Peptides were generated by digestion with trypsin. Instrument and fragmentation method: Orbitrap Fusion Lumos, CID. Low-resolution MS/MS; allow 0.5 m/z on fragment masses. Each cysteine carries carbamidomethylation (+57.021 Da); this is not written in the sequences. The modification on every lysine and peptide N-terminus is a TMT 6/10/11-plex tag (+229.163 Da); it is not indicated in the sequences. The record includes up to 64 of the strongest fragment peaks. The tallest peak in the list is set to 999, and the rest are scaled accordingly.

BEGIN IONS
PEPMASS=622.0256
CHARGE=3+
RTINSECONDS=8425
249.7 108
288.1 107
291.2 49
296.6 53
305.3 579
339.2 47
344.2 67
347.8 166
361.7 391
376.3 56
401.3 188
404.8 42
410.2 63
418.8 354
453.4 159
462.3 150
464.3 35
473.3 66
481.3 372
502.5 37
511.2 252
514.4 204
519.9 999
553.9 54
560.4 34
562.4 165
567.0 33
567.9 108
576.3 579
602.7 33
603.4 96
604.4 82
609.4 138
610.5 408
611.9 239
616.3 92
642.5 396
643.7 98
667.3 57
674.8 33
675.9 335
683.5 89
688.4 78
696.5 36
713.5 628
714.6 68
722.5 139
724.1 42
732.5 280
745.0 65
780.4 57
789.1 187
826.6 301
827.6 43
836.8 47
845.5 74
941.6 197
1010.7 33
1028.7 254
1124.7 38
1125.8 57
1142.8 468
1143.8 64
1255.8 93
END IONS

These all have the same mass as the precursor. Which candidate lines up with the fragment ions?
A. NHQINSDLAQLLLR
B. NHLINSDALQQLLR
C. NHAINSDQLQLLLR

A, sequence NHQINSDLAQLLLR. Counting the matched b and y ions gives 26 for A, 8 for B and 11 for C.

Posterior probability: 99%
Ions assigned: 288.1 = y2; 305.3 = b3^2; 344.2 = b1; 361.7 = b4^2; 401.3 = y3; 418.8 = b5^2; 453.4 = a2 or b6-H2O^2; 462.3 = b6^2 or y8-H2O^2; 464.3 = b2-NH3; 481.3 = b2; 514.4 = y4; 519.9 = b7^2; 576.3 = b8^2; 609.4 = b3; 611.9 = b9^2; 616.3 = prec-H2O^3; 642.5 = y5; 675.9 = b10^2; 683.5 = y12-H2O^2; 696.5 = y6-NH3; 713.5 = y6; 714.6 = y6 isotope; 722.5 = b4; 732.5 = b11^2; 789.1 = b12^2; 826.6 = y7; 827.6 = y7 isotope; 845.5 = b13^2; 941.6 = y8; 1010.7 = y9-H2O; 1028.7 = y9; 1124.7 = y10-H2O; 1125.8 = y10-NH3; 1142.8 = y10; 1143.8 = y10 isotope; 1255.8 = y11